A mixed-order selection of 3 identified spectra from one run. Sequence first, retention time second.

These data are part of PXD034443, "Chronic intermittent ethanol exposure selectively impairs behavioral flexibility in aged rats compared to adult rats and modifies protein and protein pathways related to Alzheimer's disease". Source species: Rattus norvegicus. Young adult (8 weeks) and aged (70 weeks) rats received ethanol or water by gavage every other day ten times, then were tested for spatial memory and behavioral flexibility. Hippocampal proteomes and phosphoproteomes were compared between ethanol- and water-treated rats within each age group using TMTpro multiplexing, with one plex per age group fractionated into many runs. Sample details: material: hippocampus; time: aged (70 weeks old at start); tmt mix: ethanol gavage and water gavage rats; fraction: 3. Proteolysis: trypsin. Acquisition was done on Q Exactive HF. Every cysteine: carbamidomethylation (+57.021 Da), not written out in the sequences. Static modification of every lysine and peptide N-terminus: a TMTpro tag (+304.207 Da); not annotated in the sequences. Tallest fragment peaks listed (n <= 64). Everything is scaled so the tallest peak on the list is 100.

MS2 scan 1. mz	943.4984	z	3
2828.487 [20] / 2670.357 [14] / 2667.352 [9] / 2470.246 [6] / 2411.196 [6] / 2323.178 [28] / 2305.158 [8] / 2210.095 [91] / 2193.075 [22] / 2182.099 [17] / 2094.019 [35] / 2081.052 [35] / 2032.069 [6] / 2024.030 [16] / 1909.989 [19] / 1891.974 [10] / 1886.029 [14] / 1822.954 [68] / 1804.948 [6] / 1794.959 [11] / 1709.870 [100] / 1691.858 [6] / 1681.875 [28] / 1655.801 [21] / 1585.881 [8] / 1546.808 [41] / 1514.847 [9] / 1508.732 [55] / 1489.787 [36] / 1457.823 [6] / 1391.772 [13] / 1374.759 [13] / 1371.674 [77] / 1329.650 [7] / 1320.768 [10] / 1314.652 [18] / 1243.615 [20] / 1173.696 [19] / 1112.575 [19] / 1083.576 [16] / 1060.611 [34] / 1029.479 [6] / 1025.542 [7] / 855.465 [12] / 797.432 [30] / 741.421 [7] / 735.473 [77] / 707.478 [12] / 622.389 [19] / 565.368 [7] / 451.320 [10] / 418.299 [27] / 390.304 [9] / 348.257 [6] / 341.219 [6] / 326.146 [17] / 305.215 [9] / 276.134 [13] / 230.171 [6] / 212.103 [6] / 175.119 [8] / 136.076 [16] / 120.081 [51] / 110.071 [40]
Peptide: IFGLPGGNIFHGAMSLDQLYFAR
Confidence: 99%
Annotation:
2828.487 [20] = precursor+ / 2670.357 [14] = ? / 2667.352 [9] = ? / 2470.246 [6] = ? / 2411.196 [6] = y22+ / 2323.178 [28] = ? / 2305.158 [8] = ? / 2210.095 [91] = ? / 2193.075 [22] = ? / 2182.099 [17] = ? / 2094.019 [35] = y19+ / 2081.052 [35] = ? / 2032.069 [6] = b17+ / 2024.030 [16] = ? / 1909.989 [19] = ? / 1891.974 [10] = ? / 1886.029 [14] = ? / 1822.954 [68] = ? / 1804.948 [6] = ? / 1794.959 [11] = ? / 1709.870 [100] = ? / 1691.858 [6] = ? / 1681.875 [28] = ? / 1655.801 [21] = y14+ / 1585.881 [8] = b13+ / 1546.808 [41] = ? / 1514.847 [9] = b12+ / 1508.732 [55] = y13+ / 1489.787 [36] = ? / 1457.823 [6] = b11+ / 1391.772 [13] = ? / 1374.759 [13] = ? / 1371.674 [77] = y12+ / 1329.650 [7] = ? / 1320.768 [10] = b10+ / 1314.652 [18] = y11+ / 1243.615 [20] = y10+ / 1173.696 [19] = b9+ / 1112.575 [19] = y9+ / 1083.576 [16] = ? / 1060.611 [34] = b8+ / 1029.479 [6] = ? / 1025.542 [7] = y8+ / 855.465 [12] = ? / 797.432 [30] = y6+ / 741.421 [7] = ? / 735.473 [77] = b4+ / 707.478 [12] = a4+ / 622.389 [19] = b3+ / 565.368 [7] = b2+ / 451.320 [10] = ? / 418.299 [27] = b1+ / 390.304 [9] = a1+ / 348.257 [6] = ? / 341.219 [6] = ? / 326.146 [17] = PGGN internal / 305.215 [9] = tag ion / 276.134 [13] = ? / 230.171 [6] = ? / 212.103 [6] = PGG internal / 175.119 [8] = y1+ / 136.076 [16] = immonium Y / 120.081 [51] = immonium F / 110.071 [40] = immonium H
Recorded at 99.8 min

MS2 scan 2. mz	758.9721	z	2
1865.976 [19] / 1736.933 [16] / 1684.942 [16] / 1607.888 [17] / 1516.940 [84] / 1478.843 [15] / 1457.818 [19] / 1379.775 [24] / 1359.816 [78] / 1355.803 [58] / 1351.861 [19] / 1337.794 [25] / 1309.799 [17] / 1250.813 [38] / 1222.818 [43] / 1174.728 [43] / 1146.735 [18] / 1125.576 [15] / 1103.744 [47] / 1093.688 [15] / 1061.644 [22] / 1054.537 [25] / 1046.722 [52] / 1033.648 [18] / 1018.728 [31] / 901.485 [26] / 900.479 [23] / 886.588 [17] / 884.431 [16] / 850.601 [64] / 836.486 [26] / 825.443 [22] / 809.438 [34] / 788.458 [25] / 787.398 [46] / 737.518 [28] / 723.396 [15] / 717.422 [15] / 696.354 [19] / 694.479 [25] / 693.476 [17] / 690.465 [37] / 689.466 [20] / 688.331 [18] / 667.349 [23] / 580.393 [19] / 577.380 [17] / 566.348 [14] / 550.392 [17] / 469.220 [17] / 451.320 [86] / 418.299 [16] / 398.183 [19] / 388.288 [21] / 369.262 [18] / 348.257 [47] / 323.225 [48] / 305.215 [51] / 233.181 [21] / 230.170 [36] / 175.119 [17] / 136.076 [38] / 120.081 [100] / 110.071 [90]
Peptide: KLPVGFTF
Confidence: 99%
Annotation:
1865.976 [19] = ? / 1736.933 [16] = ? / 1684.942 [16] = ? / 1607.888 [17] = ? / 1516.940 [84] = precursor+ / 1478.843 [15] = ? / 1457.818 [19] = ? / 1379.775 [24] = ? / 1359.816 [78] = ? / 1355.803 [58] = ? / 1351.861 [19] = b7+ / 1337.794 [25] = ? / 1309.799 [17] = ? / 1250.813 [38] = b6+ / 1222.818 [43] = a6+ / 1174.728 [43] = ? / 1146.735 [18] = ? / 1125.576 [15] = ? / 1103.744 [47] = b5+ / 1093.688 [15] = ? / 1061.644 [22] = ? / 1054.537 [25] = ? / 1046.722 [52] = b4+ / 1033.648 [18] = ? / 1018.728 [31] = a4+ / 901.485 [26] = ? / 900.479 [23] = ? / 886.588 [17] = ? / 884.431 [16] = ? / 850.601 [64] = b2+ / 836.486 [26] = ? / 825.443 [22] = ? / 809.438 [34] = ? / 788.458 [25] = ? / 787.398 [46] = ? / 737.518 [28] = b1+ / 723.396 [15] = ? / 717.422 [15] = ? / 696.354 [19] = ? / 694.479 [25] = ? / 693.476 [17] = ? / 690.465 [37] = ? / 689.466 [20] = ? / 688.331 [18] = ? / 667.349 [23] = y6+ / 580.393 [19] = ? / 577.380 [17] = ? / 566.348 [14] = ? / 550.392 [17] = ? / 469.220 [17] = ? / 451.320 [86] = ? / 418.299 [16] = ? / 398.183 [19] = ? / 388.288 [21] = ? / 369.262 [18] = ? / 348.257 [47] = ? / 323.225 [48] = ? / 305.215 [51] = tag ion / 233.181 [21] = ? / 230.170 [36] = ? / 175.119 [17] = ? / 136.076 [38] = ? / 120.081 [100] = immonium F / 110.071 [90] = ?
Recorded at 87.2 min

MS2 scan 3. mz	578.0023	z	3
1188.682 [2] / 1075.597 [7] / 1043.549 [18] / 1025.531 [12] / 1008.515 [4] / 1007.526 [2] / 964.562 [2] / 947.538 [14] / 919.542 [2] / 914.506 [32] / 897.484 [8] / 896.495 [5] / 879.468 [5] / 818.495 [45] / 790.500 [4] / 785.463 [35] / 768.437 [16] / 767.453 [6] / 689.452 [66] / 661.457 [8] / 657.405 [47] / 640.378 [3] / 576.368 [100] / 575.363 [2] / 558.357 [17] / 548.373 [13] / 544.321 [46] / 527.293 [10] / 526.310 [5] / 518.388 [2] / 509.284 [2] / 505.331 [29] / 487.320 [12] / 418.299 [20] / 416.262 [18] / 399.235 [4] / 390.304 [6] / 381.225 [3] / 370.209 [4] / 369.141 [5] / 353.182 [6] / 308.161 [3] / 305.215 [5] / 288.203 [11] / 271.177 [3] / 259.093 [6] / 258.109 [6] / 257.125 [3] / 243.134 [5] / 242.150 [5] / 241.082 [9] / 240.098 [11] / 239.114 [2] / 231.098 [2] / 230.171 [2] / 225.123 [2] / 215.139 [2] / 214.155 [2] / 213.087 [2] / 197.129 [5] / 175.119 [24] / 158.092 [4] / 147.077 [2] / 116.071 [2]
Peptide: ISALEEQLQQIR
Confidence: 99%
Annotation:
1188.682 [2] = b8+ / 1075.597 [7] = b7+ / 1043.549 [18] = y8+ / 1025.531 [12] = y8-H2O+ / 1008.515 [4] = ? / 1007.526 [2] = ? / 964.562 [2] = ? / 947.538 [14] = b6+ / 919.542 [2] = a6+ / 914.506 [32] = y7+ / 897.484 [8] = y7-NH3+ / 896.495 [5] = y7-H2O+ / 879.468 [5] = ? / 818.495 [45] = b5+ / 790.500 [4] = a5+ / 785.463 [35] = y6+ / 768.437 [16] = y6-NH3+ / 767.453 [6] = ? / 689.452 [66] = b4+ / 661.457 [8] = a4+ / 657.405 [47] = y5+ / 640.378 [3] = y5-NH3+ / 576.368 [100] = b3+ / 575.363 [2] = ? / 558.357 [17] = b3-H2O+ / 548.373 [13] = a3+ / 544.321 [46] = y4+ / 527.293 [10] = y4-NH3+ / 526.310 [5] = y4-H2O+ / 518.388 [2] = ? / 509.284 [2] = ? / 505.331 [29] = b2+ / 487.320 [12] = b2-H2O+ / 418.299 [20] = b1+ / 416.262 [18] = y3+ / 399.235 [4] = y3-NH3+ / 390.304 [6] = a1+ / 381.225 [3] = ? / 370.209 [4] = QLQ internal / 369.141 [5] = ? / 353.182 [6] = ? / 308.161 [3] = ? / 305.215 [5] = tag ion / 288.203 [11] = y2+ / 271.177 [3] = y2-NH3+ / 259.093 [6] = EE internal / 258.109 [6] = EQ internal / 257.125 [3] = QQ internal / 243.134 [5] = LE internal / 242.150 [5] = QL internal / 241.082 [9] = EE-H2O internal / 240.098 [11] = EQ-H2O internal / 239.114 [2] = ? / 231.098 [2] = EE-CO internal / 230.171 [2] = ? / 225.123 [2] = LE-H2O internal / 215.139 [2] = LE-CO internal / 214.155 [2] = QL-CO internal / 213.087 [2] = ? / 197.129 [5] = ? / 175.119 [24] = y1+ / 158.092 [4] = y1-NH3+ / 147.077 [2] = ? / 116.071 [2] = ?
Recorded at 83.6 min